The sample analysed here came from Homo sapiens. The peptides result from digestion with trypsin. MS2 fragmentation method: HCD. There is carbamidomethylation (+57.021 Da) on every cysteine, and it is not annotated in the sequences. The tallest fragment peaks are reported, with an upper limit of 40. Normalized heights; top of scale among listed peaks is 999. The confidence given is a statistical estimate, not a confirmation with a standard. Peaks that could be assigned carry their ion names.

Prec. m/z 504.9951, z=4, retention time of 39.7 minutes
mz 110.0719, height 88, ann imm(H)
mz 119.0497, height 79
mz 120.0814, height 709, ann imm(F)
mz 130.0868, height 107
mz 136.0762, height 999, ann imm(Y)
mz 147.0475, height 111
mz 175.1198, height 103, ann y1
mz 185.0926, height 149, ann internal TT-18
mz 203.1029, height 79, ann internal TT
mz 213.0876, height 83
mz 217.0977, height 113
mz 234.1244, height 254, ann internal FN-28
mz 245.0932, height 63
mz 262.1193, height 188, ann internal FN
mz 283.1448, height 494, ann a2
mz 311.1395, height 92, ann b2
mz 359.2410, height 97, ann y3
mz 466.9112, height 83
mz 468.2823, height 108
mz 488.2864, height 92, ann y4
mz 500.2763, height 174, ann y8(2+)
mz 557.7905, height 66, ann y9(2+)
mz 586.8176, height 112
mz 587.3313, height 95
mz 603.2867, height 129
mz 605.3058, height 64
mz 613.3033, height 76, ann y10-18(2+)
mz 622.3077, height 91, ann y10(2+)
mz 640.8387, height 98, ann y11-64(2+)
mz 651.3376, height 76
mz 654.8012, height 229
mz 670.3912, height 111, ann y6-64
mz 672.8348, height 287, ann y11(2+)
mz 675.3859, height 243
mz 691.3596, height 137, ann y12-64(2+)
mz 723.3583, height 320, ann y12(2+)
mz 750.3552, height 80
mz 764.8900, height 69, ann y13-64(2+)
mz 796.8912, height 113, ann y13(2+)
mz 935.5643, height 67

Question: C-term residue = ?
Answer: Arginine, symbol R.

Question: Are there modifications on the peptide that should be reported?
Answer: Yes. To be listed: oxidation on M11.

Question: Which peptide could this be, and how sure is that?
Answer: YFNFTTEDHKM[+15.9949]VEALR - 0.99

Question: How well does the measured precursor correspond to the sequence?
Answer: Since the calculated m/z is 504.9926, the error works out to +5.0 ppm.

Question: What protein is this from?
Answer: Protection of telomeres protein 1 (POT1, Q9NUX5), residues 122 to 137.